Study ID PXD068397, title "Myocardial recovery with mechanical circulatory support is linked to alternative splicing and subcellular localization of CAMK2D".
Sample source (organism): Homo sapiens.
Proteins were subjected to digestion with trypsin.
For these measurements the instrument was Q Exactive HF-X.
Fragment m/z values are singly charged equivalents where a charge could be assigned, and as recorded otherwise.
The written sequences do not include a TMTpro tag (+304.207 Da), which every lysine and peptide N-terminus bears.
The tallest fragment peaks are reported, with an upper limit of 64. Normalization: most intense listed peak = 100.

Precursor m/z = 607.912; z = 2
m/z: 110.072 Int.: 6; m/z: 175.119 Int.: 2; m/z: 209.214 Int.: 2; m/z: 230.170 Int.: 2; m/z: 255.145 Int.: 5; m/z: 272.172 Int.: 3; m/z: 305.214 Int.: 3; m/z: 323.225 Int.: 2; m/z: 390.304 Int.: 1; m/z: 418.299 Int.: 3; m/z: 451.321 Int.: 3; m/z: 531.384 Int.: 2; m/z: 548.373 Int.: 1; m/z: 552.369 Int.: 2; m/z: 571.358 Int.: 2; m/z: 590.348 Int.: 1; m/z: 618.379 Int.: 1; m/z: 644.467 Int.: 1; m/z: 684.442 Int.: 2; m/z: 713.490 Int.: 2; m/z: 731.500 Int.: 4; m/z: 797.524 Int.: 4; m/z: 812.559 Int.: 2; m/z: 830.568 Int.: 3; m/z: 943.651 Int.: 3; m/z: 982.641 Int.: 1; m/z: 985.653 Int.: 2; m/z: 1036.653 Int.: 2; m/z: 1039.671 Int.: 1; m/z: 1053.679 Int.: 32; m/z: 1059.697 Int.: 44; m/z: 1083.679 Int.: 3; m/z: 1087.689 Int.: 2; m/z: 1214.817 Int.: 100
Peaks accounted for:
175.119 y1+
272.172 y2+
571.358 y5+
684.442 y6+
797.524 y7+
418.299 b1+
531.384 b2+
644.467 b3+
731.500 b4+
830.568 b5+
943.651 b6+
255.145 y2-NH3+
713.490 b4-H2O+
812.559 b5-H2O+
390.304 a1+
1214.817 precursor+
305.214 tag ion
Possible peptides:
1. LLLSVLPR: 0.99
Mods: only the fixed ones; Elemental formula: C51[13C]7H104N12[15N]2O13; Matched intensity: 57%; From protein: Adenylate cyclase type 5 (ADCY5, O95622); Protein positions: 431-438; Order not fixed by the main ion series: none